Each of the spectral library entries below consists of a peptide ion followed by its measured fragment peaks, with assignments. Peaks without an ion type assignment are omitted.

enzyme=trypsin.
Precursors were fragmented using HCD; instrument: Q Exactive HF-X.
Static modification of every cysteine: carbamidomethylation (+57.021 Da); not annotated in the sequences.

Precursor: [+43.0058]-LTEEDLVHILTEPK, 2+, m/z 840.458
102.0570 16 immonium E
129.1045 49 a1
130.0882 13 y1-NH3
147.1150 37 y1
157.0994 18 b1
226.1587 14 y2-H2O
240.1370 16 b2-H2O
244.1688 100 y2
258.1486 23 b2
355.2032 20 y3-H2O
369.1815 19 b3-H2O
419.2480 25 y7(2+)
475.1745 19 int TEED
587.3443 23 y5
631.2672 17 b5
711.8809 13 y12(2+)
762.4118 41 y13(2+)
831.4473 19 precursor-H2O(2+)
831.9538 44 precursor-NH3(2+)
837.4913 47 y7
936.5636 34 y8
1049.6384 15 y9
1093.5620 18 b9
1293.7238 16 y11
1422.7668 12 y12
Match confidence: probable

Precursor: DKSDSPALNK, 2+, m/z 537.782
129.1041 100 y1-H2O
130.0881 48 y1-NH3
147.1148 95 y1
226.1217 26 b2-H2O
244.1322 16 b2
261.1592 13 y2
374.2442 4 y3
428.2570 5 y4-NH3
480.2687 8 y9(2+)
528.7761 6 precursor-H2O(2+)
542.3369 8 y5
629.3729 9 y6
744.3984 8 y7
786.4080 15 a8
814.4079 5 b8
831.4300 32 y8
Match confidence: secure

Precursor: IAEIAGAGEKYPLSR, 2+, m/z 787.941
102.0566 4 immonium E
136.0775 8 immonium Y
157.1357 15 a2
175.1213 12 y1
185.1310 47 b2
201.0898 8 int AE
215.1418 9 int EI-CO
243.1369 8 int EI
262.1549 5 y2
286.1798 5 a3
296.1643 3 b3-H2O
313.1909 4 int IAGA
314.1750 100 b3
375.2400 3 y3
385.2131 29 int AEIA
399.2662 15 a4
427.2608 16 b4
470.3040 5 a5
472.2943 42 y4
498.2984 7 b5
510.7851 4 y9(2+)
527.3250 4 a6
539.2951 20 y10(2+)
555.3227 5 b6
574.8141 31 y11(2+)
626.3570 5 b7
631.3569 36 y12(2+)
635.3589 20 y5
686.8738 6 y13-H2O(2+)
695.8789 36 y13(2+)
731.3984 26 y14(2+)
763.4557 18 y6
778.9344 11 precursor-H2O(2+)
812.4271 4 b9
892.4991 8 y7
949.5221 45 y8
1020.5596 17 y9
1077.5822 73 y10
1103.5876 10 b11
1148.6207 69 y11
1261.7062 11 y12
1390.7511 6 y13
Match confidence: secure

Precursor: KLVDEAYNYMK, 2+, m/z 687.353
101.1091 7 a1
104.0545 8 immonium M
129.1041 100 y1-H2O
130.0882 9 y1-NH3
136.0776 28 immonium Y
147.1148 21 y1
185.1674 3 int LV-CO
213.1618 2 int LV
214.1944 3 a2
224.1788 7 b2-H2O
225.1623 6 b2-NH3
242.1896 12 b2
278.1155 4 int YN
278.1546 12 y2
313.2649 3 a3
323.2482 6 b3-H2O
324.2315 2 b3-NH3
341.2588 9 b3
441.2274 7 y3
456.2882 7 b4
555.2665 8 y4
656.3683 4 b6
678.3478 4 precursor-H2O(2+)
678.8389 9 precursor-NH3(2+)
718.3293 6 y5
789.3627 9 y6
819.4307 5 b7
918.4146 11 y7
933.4791 10 b8
1033.4438 24 y8
1096.5444 9 b9
1132.5126 38 y9
1227.5741 4 b10
Match confidence: secure

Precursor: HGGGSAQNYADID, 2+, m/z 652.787
110.0729 7 immonium H
136.0776 71 immonium Y
229.1215 20 y2-H2O
247.1323 27 y2
250.1212 7 int NY-CO
278.1177 6 int NY
298.1371 9 b7(2+)
350.1378 18 int YAD
355.1591 25 b8(2+)
396.1682 7 b5
428.1796 10 b9-NH3(2+)
436.6919 31 b9(2+)
449.1950 8 b6-H2O
463.6976 6 b10-NH3(2+)
464.1813 10 int NYAD
467.2063 16 b6
472.2107 6 b10(2+)
521.2133 11 b11-NH3(2+)
595.2655 38 b7
709.3102 60 b8
872.3784 17 b9
943.4104 16 b10
1041.4160 8 b11-NH3
1058.4419 100 b11
Match confidence: secure